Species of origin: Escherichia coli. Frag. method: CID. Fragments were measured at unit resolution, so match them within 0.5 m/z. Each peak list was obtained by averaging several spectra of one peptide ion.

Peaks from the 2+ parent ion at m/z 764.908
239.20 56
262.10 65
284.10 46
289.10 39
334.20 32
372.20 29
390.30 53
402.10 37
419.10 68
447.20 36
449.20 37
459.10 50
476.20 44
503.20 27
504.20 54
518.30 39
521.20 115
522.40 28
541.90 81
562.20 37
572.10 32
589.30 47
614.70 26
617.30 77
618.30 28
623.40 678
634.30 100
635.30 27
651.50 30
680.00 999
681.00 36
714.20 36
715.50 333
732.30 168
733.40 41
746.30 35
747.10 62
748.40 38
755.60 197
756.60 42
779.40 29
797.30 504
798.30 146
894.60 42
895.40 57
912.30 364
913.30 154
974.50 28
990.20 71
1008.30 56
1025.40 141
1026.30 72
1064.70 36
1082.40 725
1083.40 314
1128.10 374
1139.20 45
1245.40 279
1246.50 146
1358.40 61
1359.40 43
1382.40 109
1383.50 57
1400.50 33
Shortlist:
  VALYGIDYLMKDK [99%]
Mods: none
Elemental formula: C71H113N15O20S
Intensity explained: 79%
Source protein: Formate acetyltransferase 1 (pflB, P09373)
Taxon: Escherichia coli
Assignments:
262.10 y2
284.10 b3
372.20 y3-H2O
419.10 a4
447.20 b4
476.20 a5
503.20 y4-H2O
521.20 y4
541.90 y9^2
589.30 a6
617.30 b6
618.30 b6 isotope
623.40 y10^2
634.30 y5
635.30 y5 isotope
680.00 y11^2
714.20 b7-H2O
715.50 y12^2
732.30 b7
733.40 b7 isotope
755.60 p-H2O^2
797.30 y6
798.30 y6 isotope
912.30 y7
913.30 y7 isotope
1025.40 y8
1026.30 y8 isotope
1082.40 y9
1083.40 y9 isotope
1245.40 y10
1246.50 y10 isotope
1382.40 b12
1383.50 b12 isotope